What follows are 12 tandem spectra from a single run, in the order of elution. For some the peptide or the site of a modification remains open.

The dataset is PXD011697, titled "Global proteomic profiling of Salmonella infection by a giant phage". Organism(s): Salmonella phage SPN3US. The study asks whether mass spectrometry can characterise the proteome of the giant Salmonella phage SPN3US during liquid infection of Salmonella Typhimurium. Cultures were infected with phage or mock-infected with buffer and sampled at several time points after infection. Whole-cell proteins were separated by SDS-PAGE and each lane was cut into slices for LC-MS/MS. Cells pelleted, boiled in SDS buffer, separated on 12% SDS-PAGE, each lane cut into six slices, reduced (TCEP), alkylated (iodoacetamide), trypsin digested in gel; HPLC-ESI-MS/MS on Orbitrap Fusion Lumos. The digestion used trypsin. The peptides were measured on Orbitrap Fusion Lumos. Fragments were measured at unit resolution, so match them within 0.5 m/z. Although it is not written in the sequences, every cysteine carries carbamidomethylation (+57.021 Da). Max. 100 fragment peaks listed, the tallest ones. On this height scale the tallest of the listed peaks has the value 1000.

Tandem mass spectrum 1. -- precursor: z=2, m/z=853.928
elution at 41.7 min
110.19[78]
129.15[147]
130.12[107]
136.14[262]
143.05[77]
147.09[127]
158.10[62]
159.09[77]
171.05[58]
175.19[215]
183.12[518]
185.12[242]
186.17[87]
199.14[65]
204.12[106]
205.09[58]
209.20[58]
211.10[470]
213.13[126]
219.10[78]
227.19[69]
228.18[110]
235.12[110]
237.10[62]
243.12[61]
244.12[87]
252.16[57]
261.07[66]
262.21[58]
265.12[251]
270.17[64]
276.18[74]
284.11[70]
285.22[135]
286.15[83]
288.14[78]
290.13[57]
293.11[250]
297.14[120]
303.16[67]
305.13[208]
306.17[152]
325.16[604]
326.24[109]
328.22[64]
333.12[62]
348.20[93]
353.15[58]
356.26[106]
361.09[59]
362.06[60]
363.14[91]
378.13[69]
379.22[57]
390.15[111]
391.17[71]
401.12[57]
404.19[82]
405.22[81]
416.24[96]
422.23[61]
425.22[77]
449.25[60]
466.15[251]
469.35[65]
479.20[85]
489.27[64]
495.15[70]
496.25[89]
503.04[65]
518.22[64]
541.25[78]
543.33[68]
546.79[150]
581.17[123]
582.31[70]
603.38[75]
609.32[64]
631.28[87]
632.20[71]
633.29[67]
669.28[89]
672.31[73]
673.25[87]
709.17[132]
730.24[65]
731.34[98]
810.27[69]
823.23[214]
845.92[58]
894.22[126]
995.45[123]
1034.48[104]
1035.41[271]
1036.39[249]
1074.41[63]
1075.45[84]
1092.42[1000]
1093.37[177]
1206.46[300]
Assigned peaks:
y1 +K	147.09
y2 +G	204.12
y3 +T	305.13
y4 +V	404.19
y5 +H	541.25
y6 +M	672.31
y8(2+) +HQ	469.35
y9 +P	1034.48
b2 +GL	171.05
b3 +N	285.22
b4 +A	356.26
b7 +M(ox)GI	673.25
b10 +PHQ	1035.41
y1-H2O	129.15
y3-NH3	288.14
b6-NH3	543.33
a2	143.05
a4	328.22
imm(H)	110.19
Best hit: GLNAM(ox)GIPHQMHVTGK
Confidence: very likely

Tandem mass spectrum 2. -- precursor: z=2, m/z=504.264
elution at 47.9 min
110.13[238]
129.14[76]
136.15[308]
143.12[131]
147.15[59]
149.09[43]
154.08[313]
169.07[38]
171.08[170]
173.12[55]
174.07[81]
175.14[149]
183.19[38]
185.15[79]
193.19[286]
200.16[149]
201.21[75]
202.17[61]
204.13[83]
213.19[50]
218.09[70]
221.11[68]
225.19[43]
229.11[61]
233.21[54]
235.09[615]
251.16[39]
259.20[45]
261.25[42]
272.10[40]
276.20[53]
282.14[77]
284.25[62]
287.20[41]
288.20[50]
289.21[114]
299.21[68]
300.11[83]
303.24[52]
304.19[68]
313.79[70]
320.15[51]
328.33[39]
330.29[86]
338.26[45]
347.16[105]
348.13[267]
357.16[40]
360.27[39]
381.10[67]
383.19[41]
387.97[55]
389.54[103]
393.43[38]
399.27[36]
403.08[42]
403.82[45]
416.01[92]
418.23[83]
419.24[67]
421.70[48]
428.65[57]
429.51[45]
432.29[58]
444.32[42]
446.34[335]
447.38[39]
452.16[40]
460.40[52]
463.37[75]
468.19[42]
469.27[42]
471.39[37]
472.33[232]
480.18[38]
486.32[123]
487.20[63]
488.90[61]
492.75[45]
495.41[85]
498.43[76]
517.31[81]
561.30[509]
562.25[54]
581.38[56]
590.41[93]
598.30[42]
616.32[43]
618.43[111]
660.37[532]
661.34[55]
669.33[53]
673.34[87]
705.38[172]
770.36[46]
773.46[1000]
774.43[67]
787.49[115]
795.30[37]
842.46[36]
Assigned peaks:
y1 +R	175.14
y2 +T	276.20
y3 +A	347.16
y4 +V	446.34
y5 +D	561.30
y6 +V	660.37
y7 +L	773.46
b2 +SM(ox)	235.09
b3 +L	348.13
a3	320.15
prec-H2O(2+)	495.41
y7 13C	774.43
Best hit: SM(ox)LVDVATR
Confidence: near certain

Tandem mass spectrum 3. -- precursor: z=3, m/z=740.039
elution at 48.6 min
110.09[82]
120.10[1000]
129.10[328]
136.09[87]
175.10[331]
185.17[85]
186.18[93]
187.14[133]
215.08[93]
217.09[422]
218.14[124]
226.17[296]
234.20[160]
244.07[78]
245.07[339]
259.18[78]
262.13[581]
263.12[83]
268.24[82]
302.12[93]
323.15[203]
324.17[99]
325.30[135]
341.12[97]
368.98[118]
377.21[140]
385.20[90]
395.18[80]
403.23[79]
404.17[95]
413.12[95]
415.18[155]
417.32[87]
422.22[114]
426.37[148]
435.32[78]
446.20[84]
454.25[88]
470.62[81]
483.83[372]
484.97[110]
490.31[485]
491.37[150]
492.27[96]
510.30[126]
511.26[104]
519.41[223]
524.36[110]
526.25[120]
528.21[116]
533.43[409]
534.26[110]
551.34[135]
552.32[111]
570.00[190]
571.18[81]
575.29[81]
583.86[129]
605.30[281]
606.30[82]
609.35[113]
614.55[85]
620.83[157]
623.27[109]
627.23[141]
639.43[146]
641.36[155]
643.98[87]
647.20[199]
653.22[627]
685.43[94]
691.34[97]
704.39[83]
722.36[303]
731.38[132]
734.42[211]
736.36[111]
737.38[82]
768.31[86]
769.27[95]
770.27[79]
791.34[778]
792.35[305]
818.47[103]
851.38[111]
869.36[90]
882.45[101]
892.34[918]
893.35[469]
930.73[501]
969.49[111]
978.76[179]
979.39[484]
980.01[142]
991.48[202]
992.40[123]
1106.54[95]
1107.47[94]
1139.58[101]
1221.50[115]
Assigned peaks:
y1 +R	175.10
y3 +TT	377.21
y4 +L	490.31
y5 +D	605.30
y7 +GE	791.34
y8 +T	892.34
y9 +V	991.48
y10 +D	1106.54
y11 +D	1221.50
y14(2+) +EGK	768.31
y17(2+) +PKV	930.73
y18(2+) +P	979.39
y18(3+)	653.22
b2 +FN	262.13
b8	869.36
b8(2+)	435.32
y2-NH3	259.18
b2-H2O	244.07
b2-NH3	245.07
b3-H2O	341.12
b8-H2O	851.38
a2	234.20
a9	969.49
imm(F)	120.10
y4 13C	491.37
y5 13C	606.30
y7 13C	792.35
y8 13C	893.35
y9 13C	992.40
Best hit: FNPPKVEGKDDVTGEDLTTR
Confidence: near certain

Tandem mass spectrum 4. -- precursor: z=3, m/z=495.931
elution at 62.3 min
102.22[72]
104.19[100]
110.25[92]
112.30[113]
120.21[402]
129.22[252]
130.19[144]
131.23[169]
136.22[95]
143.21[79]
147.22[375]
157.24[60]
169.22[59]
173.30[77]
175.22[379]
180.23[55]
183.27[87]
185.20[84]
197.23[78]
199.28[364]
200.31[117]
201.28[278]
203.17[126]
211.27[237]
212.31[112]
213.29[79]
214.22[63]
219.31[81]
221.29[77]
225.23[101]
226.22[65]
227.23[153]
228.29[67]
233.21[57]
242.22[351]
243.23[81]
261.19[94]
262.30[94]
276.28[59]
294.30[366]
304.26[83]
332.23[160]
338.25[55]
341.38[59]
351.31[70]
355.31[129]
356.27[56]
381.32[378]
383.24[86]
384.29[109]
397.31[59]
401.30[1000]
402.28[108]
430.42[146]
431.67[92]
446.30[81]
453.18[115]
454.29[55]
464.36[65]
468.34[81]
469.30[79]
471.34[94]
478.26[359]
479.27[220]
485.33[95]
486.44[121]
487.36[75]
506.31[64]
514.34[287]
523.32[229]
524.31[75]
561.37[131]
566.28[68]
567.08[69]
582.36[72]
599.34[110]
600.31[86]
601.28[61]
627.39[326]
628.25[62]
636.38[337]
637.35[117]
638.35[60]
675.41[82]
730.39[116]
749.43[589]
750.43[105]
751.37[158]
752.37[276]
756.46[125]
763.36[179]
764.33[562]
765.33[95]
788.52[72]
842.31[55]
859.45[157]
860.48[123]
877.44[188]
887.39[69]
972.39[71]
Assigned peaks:
y1 +R	175.22
y2 +E	304.26
y3 +P	401.30
y3(2+)	201.28
y4 +I	514.34
y5 +L	627.39
y6 +E	756.46
y7 +M	887.39
b4	471.34
b5 +Q	599.34
b6 +M	730.39
b7 +E	859.45
b7(2+)	430.42
b8 +L	972.39
y1-H2O	157.24
y3-H2O	383.24
y3-NH3	384.29
b5-NH3	582.36
imm(M)	104.19
y3 13C	402.28
y5 13C	628.25
Best hit: DNKLQMELIPER
Confidence: near certain

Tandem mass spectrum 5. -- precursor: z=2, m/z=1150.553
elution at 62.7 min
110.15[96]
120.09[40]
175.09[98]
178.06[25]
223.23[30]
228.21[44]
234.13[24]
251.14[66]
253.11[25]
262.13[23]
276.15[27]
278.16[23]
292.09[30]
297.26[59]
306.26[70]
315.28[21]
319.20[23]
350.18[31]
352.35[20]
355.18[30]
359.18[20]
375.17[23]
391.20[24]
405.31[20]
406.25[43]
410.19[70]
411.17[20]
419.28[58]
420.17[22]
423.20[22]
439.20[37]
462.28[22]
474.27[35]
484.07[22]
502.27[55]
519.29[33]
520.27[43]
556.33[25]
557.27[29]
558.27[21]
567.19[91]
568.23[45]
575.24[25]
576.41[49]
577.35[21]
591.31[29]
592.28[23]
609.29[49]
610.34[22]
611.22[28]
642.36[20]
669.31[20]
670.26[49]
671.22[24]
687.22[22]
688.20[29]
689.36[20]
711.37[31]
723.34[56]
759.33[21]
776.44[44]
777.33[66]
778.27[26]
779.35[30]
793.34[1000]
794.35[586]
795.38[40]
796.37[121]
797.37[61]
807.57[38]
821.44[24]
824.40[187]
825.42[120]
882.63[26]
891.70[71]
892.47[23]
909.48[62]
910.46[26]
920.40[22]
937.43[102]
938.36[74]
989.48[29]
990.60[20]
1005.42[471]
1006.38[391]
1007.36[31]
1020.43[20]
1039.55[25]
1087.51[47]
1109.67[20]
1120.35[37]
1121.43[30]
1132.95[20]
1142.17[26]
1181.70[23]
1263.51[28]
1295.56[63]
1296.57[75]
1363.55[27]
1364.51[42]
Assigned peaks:
y1 +R	175.09
y2 +T	276.15
y3 +Y	439.20
y4 +Q	567.19
y6 +PE	793.34
y8 +PD	1005.42
y12	1363.55
b5	519.29
b7 +PA	687.22
b8 +H	824.40
b9 +I	937.43
b11 +TA	1109.67
b13 +AD	1295.56
b5-NH3	502.27
b7-H2O	669.31
b7-NH3	670.26
b9-NH3	920.40
b10-H2O	1020.43
a8	796.37
a9	909.48
imm(H)	110.15
imm(F)	120.09
y4 13C	568.23
b7-NH3 13C	671.22
y6 13C	794.35
b8 13C	825.42
b9 13C	938.36
Best hit: LSFGNPAHITAADPDPEQYTR
Confidence: near certain

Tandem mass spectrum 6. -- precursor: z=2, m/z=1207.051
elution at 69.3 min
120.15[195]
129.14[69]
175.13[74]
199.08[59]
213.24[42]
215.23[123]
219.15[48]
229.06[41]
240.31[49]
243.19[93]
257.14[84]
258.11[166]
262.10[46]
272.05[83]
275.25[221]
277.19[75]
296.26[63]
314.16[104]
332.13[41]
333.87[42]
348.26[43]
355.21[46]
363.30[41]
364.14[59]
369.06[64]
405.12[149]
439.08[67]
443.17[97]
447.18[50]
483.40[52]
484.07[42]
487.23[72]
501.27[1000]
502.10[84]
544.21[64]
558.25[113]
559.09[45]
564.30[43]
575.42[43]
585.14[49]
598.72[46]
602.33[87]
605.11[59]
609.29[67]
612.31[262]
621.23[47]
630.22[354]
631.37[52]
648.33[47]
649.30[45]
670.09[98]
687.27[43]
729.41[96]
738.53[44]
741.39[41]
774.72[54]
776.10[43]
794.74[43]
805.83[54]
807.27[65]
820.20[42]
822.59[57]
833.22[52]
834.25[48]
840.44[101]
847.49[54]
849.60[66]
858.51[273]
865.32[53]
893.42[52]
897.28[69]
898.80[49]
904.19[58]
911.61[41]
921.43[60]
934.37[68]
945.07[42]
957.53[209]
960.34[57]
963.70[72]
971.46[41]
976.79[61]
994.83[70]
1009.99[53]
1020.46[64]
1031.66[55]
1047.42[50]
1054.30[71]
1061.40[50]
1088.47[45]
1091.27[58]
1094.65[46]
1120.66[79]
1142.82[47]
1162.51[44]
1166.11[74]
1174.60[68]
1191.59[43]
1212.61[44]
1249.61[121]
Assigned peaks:
y2 +QK	275.25
y4 +PE	501.27
y5 +E	630.22
y6 +V	729.41
y7 +E	858.51
y8 +V	957.53
y9 +Y	1120.66
y10 +E	1249.61
b2 +EL	243.19
b3 +A	314.16
b7	865.32
y1-H2O	129.14
y2-H2O	257.14
y2-NH3	258.11
y5-H2O	612.31
y7-H2O	840.44
b3-H2O	296.26
b4-H2O	443.17
b7-H2O	847.49
a2	215.23
imm(F)	120.15
y4 13C	502.10
y5 13C	631.37
Best hit: ELAFEQM(ox)NNAEYVEVEPEQK
Confidence: near certain

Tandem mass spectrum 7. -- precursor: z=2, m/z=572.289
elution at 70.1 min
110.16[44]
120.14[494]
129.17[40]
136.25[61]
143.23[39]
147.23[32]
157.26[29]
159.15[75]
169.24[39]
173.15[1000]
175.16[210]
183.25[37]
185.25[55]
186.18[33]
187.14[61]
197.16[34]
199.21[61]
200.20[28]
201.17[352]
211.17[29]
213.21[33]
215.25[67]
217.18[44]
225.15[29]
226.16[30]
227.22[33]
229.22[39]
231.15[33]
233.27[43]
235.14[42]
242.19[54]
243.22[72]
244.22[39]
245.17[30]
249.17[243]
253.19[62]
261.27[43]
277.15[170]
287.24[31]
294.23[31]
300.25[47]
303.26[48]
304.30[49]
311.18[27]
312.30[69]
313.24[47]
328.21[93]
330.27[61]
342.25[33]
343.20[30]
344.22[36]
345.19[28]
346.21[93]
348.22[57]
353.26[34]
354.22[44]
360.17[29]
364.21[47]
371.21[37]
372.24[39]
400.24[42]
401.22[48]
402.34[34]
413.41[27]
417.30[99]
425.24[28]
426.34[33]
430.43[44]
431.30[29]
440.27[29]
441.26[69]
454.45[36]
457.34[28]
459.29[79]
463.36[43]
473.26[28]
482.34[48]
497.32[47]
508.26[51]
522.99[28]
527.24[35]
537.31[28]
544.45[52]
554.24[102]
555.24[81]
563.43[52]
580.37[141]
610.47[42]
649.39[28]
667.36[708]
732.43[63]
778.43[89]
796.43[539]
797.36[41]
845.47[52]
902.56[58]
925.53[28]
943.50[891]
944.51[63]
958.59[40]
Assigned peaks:
y1 +R	175.16
y2 +E	304.30
y3 +I	417.30
y4 +Y	580.37
y5 +S	667.36
y6 +E	796.43
y7 +F	943.50
b2 +SL	201.17
b3 +F	348.22
y3-NH3	400.24
y5-H2O	649.39
y6-H2O	778.43
y7-H2O	925.53
b2-H2O	183.25
b3-H2O	330.27
b4-H2O	459.29
a2	173.15
imm(F)	120.14
y6 13C	797.36
y7 13C	944.51
Best hit: SLFESYIER
Confidence: near certain

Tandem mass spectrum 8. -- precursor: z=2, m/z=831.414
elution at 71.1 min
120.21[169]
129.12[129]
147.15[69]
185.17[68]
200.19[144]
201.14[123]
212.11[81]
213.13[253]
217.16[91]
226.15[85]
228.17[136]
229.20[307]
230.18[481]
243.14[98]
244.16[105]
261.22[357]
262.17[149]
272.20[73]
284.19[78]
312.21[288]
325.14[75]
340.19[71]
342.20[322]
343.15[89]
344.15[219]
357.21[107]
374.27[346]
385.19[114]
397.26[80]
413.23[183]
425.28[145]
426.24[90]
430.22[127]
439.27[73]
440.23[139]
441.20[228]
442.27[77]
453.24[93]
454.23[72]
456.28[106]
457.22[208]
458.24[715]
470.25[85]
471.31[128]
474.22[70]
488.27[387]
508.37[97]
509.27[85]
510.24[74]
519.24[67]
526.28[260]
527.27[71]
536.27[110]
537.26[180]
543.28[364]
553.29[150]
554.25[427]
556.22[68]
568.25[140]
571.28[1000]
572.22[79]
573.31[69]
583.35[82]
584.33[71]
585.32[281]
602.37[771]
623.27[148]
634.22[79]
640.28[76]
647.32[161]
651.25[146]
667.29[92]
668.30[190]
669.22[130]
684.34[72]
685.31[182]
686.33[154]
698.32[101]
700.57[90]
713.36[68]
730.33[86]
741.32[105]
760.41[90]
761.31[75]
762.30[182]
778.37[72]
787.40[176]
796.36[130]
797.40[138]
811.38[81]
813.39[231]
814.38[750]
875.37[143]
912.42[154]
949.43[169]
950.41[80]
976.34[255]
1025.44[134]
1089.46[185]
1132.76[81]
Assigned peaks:
y2 +PR	272.20
y5 +VEM(ox)	647.32
y6 +D	762.30
y7 +L	875.37
y8 +T	976.34
y9 +L	1089.46
b4	474.22
b7 +VLT	787.40
b2-H2O	244.16
b3-NH3	342.20
b4-NH3	457.22
b5-NH3	556.22
b6-H2O	668.30
Best hit: FNPDVLTLDVEM(ox)PR
Confidence: near certain

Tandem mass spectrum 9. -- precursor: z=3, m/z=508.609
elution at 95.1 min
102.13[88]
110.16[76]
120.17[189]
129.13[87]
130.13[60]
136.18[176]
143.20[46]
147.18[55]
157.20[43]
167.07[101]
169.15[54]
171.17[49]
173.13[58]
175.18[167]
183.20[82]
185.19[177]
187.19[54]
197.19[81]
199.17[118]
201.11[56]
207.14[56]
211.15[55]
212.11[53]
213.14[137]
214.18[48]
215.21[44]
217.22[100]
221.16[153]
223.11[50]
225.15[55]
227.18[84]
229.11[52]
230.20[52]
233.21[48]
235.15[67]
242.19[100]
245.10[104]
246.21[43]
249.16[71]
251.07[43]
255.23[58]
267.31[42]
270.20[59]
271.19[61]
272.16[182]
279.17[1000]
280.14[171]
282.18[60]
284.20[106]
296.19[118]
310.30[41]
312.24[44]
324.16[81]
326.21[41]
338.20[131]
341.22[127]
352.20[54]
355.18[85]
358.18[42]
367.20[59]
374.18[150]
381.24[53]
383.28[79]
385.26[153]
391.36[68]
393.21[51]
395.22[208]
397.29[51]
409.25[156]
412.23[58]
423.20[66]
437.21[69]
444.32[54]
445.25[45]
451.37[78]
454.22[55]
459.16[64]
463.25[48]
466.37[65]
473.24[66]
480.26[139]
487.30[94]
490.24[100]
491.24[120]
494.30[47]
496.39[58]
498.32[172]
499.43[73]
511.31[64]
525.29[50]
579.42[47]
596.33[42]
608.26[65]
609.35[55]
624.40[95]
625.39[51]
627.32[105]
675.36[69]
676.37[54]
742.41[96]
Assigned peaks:
y1 +R	175.18
y2 +P	272.16
y3 +I	385.26
y4 +L	498.32
y5 +E	627.32
y6 +D	742.41
b2 +TF	249.16
a2	221.16
imm(F)	120.17
imm(Y)	136.18
y4 13C	499.43
Best hit: TFLSYGLDELIPR
Confidence: very likely

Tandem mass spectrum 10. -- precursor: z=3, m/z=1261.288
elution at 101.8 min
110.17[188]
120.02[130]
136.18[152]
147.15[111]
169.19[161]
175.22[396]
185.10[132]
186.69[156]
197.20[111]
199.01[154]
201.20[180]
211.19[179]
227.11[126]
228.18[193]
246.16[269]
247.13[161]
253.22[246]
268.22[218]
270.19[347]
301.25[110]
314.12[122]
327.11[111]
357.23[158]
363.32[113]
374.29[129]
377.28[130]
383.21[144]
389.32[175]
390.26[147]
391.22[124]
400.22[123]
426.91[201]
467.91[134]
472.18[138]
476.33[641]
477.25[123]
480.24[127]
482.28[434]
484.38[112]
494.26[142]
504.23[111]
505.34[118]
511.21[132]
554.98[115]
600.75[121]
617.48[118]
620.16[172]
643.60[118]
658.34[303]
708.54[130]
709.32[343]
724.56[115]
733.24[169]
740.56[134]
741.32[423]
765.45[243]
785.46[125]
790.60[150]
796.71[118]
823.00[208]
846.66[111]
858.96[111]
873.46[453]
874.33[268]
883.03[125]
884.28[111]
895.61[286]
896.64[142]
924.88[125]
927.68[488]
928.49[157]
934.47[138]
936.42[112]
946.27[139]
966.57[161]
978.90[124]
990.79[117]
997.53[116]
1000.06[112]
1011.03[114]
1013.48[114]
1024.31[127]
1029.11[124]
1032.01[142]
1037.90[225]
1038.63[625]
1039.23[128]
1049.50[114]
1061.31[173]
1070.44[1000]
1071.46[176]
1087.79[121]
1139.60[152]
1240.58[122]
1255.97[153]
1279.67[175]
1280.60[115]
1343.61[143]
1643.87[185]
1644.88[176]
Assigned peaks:
y1 +R	175.22
y2 +A	246.16
y4 +TE	476.33
y7 +SSD	765.45
y7(2+)	383.21
y11	1139.60
y13 +GM(ox)	1343.61
y17(2+)	927.68
b2 +LR	270.19
b4 +PD	482.28
b7 +YID	873.46
b11(2+)	658.34
b14 +ITD	1643.87
y2-H2O	228.18
y3-H2O	357.23
b2-NH3	253.22
y14(2+) or b6-NH3	741.32
y20(2+) or b19(2+)	1070.44
imm(H)	110.17
imm(F)	120.02
imm(Y)	136.18
y4 13C	477.25
b7 13C	874.33
b14 13C	1644.88
Best hit: LRPDYIDLTNLITDPSTPIYHGM(ox)GGLFSSDTEAR
Confidence: near certain

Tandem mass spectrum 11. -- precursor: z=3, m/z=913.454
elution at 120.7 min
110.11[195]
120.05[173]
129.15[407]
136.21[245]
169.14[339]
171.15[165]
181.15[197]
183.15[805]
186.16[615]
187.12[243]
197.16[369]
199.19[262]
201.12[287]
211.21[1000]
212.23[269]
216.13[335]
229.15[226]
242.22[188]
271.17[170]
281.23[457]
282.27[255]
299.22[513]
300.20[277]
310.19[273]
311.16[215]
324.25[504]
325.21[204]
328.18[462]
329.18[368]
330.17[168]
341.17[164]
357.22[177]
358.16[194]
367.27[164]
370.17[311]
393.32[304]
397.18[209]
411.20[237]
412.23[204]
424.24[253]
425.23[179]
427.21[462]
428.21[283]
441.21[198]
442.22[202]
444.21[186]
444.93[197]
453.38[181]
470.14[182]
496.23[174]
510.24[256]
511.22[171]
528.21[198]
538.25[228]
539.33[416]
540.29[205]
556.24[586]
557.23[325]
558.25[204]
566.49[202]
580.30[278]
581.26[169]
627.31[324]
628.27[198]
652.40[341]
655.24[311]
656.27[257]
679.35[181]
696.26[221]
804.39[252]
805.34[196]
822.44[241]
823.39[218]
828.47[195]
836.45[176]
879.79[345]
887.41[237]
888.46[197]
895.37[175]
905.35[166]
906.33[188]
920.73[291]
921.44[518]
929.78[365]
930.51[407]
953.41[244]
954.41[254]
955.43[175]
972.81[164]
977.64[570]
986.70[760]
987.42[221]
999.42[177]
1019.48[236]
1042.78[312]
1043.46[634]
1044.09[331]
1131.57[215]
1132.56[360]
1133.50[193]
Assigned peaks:
y5	679.35
y18(2+)	1042.78
b1 +(ac)-Q	171.15
b3 +CI	444.21
b6 +PGG	655.24
b17(2+)	930.51
b5-H2O	580.30
imm(H)	110.11
imm(F)	120.05
Best hit: (ac)-QCIPGGVIQVSPHPFSLISEQSCR
Confidence: toss-up

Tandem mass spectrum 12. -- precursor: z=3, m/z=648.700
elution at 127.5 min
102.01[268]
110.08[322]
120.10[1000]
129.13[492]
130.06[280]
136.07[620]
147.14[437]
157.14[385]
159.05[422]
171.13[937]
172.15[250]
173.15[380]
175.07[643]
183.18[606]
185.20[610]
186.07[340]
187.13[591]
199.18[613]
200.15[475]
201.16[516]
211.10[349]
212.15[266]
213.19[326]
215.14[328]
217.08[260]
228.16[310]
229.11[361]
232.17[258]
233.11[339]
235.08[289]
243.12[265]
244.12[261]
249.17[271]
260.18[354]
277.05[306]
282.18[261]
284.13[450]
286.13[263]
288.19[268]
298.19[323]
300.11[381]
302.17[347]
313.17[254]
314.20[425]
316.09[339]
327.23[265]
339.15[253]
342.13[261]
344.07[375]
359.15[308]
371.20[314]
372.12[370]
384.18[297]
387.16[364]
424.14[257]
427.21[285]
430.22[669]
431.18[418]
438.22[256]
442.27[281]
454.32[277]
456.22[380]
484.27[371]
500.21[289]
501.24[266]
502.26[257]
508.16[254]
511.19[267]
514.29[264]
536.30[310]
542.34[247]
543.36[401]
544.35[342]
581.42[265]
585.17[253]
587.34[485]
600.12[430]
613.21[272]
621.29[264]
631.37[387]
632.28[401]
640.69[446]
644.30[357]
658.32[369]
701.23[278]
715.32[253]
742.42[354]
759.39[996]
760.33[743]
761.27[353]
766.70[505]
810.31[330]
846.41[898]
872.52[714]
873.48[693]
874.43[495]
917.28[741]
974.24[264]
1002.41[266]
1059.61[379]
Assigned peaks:
y1 +R	175.07
y2 +L	288.19
y3 +A	359.15
y4 +A	430.22
y5 +I	543.36
y6 +T	644.30
y7 +D	759.39
y8 +I	872.52
y15(2+)	742.42
b2 +VV	199.18
b3 +D	314.20
b14(2+)	701.23
y3-NH3	342.13
a2	171.13
a3	286.13
imm(F)	120.10
Best hit: VVDFSSPIAGVIDTIAALR
Confidence: near certain